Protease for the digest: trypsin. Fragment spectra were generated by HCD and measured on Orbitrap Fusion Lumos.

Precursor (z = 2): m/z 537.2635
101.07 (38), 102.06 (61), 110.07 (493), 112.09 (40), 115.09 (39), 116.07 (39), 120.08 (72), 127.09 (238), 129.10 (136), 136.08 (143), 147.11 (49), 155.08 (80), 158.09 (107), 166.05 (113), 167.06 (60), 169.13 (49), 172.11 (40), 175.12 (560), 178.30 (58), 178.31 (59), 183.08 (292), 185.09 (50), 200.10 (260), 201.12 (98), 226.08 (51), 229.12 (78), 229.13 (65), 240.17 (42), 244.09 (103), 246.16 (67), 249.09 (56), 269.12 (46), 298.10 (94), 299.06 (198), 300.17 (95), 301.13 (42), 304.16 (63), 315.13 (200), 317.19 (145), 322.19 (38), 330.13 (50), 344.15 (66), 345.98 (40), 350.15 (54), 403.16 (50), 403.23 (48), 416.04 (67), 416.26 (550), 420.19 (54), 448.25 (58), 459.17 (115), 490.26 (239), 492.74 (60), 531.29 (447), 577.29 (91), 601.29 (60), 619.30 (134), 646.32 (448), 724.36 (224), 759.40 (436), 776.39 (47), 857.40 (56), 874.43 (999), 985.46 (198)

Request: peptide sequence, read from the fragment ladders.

Neutral mass 1072.512 Da (precursor m/z 537.2635, 2+).

We read the y series from the C-terminus, starting from water plus a proton (19.018):
y1 175.12: +156.10 = R
y2 246.16: +71.04 = A
y3 317.19: +71.03 = A
y4 416.26: +99.07 = V
y5 531.29: +115.03 = D
y6 646.32: +115.03 = D
y7 759.40: +113.08 = L/I
y8 874.43: +115.03 = D
Delta mass, final y ion to intact peptide (MH+): 199.09 = a gap consistent with A + Q

From a start of one proton (1.007), the b ions read from the N-terminal end:
b2 200.10: +199.09 = a gap consistent with A + Q
b3 315.13: +115.03 = D

That gives {199.09}DLDDVAAR; these steps do not settle the rest. Any L could be I.

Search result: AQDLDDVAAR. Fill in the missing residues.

Gap 199.09 -> AQ (199.096)
Calculated mass 1072.515 Da; observed 1072.512 Da.

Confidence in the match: very strong
Assigned peaks:
y1: 175.12
y2: 246.16
y3: 317.19
y4: 416.26
y5: 531.29
y6: 646.32
y7: 759.40
y8: 874.43
b2: 200.10
b3: 315.13
y1-NH3: 158.09
y2-NH3: 229.13
y3-NH3: 300.17
y8-NH3: 857.40
y9-NH3: 985.46
y9-H2O^2: 492.74
b2-NH3: 183.08
b3-NH3: 298.10
a2: 172.11
internal DL-CO: 201.12
internal DL: 229.12
internal QD: 244.09
internal DDV: 330.13
internal DLD: 344.15
internal DLDD: 459.17
imm Q: 101.07
imm R-NH3: 112.09